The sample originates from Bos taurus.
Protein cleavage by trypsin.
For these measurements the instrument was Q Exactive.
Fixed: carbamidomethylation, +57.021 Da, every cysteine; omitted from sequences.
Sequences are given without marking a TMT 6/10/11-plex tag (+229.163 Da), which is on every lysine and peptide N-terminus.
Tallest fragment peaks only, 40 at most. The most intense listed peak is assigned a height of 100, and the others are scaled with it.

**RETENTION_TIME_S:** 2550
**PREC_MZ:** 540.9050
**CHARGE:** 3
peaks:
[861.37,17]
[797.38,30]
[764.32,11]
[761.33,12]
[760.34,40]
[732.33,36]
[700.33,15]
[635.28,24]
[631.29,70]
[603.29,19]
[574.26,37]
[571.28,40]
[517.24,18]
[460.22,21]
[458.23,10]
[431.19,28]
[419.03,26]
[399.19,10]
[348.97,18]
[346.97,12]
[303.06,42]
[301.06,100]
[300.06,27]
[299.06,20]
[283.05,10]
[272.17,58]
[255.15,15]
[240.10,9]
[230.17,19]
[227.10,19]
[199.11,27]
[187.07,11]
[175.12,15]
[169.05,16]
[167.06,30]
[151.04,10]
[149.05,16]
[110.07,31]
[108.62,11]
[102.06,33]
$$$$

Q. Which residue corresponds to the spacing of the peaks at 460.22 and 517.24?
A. Subtraction gives 57.02, which matches the residue mass of glycine (G) (57.02).

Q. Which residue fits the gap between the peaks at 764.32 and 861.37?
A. The separation is 97.05, consistent with proline (P) at residue mass 97.05.

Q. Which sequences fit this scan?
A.
1) DDGGGEPESM[+15.9949]EPR (prob. 0.99)

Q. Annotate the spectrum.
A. 102.06 [Imm-E], 175.12 [y1], 230.17 [tag ion], 255.15 [y2-NH3], 272.17 [y2], 399.19 [y7-CH4SO²⁺], 431.19 [y7²⁺], 460.22 [b2], 517.24 [b3], 571.28 [y5-CH4SO], 574.26 [b4], 603.29 [a5], 631.29 [b5], 635.28 [y5], 700.33 [y6-CH4SO], 732.33 [a6], 760.34 [b6], 764.32 [y6], 797.38 [y7-CH4SO], 861.37 [y7]